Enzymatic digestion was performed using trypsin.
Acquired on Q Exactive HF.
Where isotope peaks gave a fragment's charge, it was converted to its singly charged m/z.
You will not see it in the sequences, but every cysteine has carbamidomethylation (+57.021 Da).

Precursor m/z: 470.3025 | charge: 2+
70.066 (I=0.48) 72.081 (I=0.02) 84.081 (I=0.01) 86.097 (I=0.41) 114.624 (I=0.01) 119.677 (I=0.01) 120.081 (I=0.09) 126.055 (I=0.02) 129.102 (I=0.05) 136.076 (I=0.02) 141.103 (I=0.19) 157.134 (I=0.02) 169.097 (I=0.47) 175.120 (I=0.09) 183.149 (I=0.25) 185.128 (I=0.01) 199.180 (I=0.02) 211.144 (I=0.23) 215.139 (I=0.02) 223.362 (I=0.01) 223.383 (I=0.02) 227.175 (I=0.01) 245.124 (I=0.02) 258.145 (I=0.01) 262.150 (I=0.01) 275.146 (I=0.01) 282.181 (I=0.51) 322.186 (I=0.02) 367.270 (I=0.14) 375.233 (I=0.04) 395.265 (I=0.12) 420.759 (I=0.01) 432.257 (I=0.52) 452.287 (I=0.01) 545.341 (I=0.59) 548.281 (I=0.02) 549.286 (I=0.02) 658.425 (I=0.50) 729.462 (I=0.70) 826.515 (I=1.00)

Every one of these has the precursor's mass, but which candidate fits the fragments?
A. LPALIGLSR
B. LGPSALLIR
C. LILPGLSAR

Best fit: A
The b and y ion matches total 11 for A, 2 for B and 3 for C.

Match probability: 99%
Fragment matches:
m/z 826.515: y8
m/z 729.462: y7
m/z 545.341: y5
m/z 432.257: y4
m/z 282.181: b3
m/z 658.425: y6
m/z 70.066: immonium P
m/z 169.097: int PA
m/z 86.097: immonium L/I
m/z 183.149: a2
m/z 211.144: b2
m/z 141.103: int PA-CO
m/z 367.270: a4
m/z 395.265: b4
m/z 175.120: y1
m/z 375.233: y3
m/z 245.124: y2-NH3
m/z 157.134: int AL-CO
m/z 199.180: int LI-CO
m/z 185.128: int AL
m/z 262.150: y2
m/z 452.287: int PALIG
m/z 258.145: int GLS
m/z 227.175: int LI